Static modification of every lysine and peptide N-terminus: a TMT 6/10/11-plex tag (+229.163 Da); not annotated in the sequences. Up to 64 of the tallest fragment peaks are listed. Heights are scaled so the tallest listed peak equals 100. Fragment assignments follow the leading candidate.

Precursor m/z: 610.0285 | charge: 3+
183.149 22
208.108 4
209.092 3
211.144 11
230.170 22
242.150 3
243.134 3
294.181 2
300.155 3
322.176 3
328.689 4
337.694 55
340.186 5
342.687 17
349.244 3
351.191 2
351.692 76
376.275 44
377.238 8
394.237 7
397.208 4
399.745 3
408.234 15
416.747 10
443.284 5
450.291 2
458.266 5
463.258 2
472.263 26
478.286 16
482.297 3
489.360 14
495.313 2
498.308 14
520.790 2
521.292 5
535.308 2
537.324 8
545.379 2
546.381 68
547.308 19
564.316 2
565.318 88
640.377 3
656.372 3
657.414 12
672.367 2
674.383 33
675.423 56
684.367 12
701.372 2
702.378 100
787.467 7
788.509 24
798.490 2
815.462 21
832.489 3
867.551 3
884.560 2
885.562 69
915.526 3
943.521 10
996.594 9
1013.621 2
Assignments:
| m/z | ion |
|---|---|
| 376.28 | y1 |
| 489.36 | y2 |
| 546.38 | y3 |
| 675.42 | y4 |
| 788.51 | y5 |
| 885.56 | y6 |
| 443.28 | y6^2 |
| 1013.62 | y7 |
| 377.24 | b1 |
| 478.29 | b2 |
| 565.32 | b3 |
| 702.38 | b4 |
| 351.69 | b4^2 |
| 815.46 | b5 |
| 408.23 | b5^2 |
| 943.52 | b6 |
| 472.26 | b6^2 |
| 520.79 | b7^2 |
| 657.41 | y4-H2O |
| 867.55 | y6-H2O |
| 996.59 | y7-NH3 |
| 498.31 | y7-H2O^2 |
| 547.31 | b3-H2O |
| 684.37 | b4-H2O |
| 342.69 | b4-H2O^2 |
| 463.26 | b6-H2O^2 |
| 349.24 | a1 |
| 450.29 | a2 |
| 537.32 | a3 |
| 674.38 | a4 |
| 787.47 | a5 |
| 915.53 | a6 |
| 183.15 | int PL-CO |
| 211.14 | int PL |
| 242.15 | int IQ |
| 243.13 | int LE |
| 300.16 | int LEG |
| 322.18 | int PLE-H2O |
| 340.19 | int PLE |
| 397.21 | int PLEG |
| 230.17 | tag ion |
Shortlist: {"FTSHIQPLEGLK": "very high"}
Modified residues: only the fixed ones
Molecular formula: C79[13C]8H140N18[15N]2O22
Mass error: -1.3 ppm
Backbone bonds with an ion: 11 of 11
Source protein: Titin (sls, Q9I7U4)
Residues the ladder does not order: none

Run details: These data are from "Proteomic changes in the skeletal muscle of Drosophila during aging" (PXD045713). Derived from Drosophila melanogaster. Experimental condition: run type: fraction series; strain: w1118; material: thorax (skeletal muscle), male; mixed conditions: age 1 week and 8 weeks; fraction: 5. Digestion enzyme: trypsin. Acquired on Orbitrap Fusion with HCD.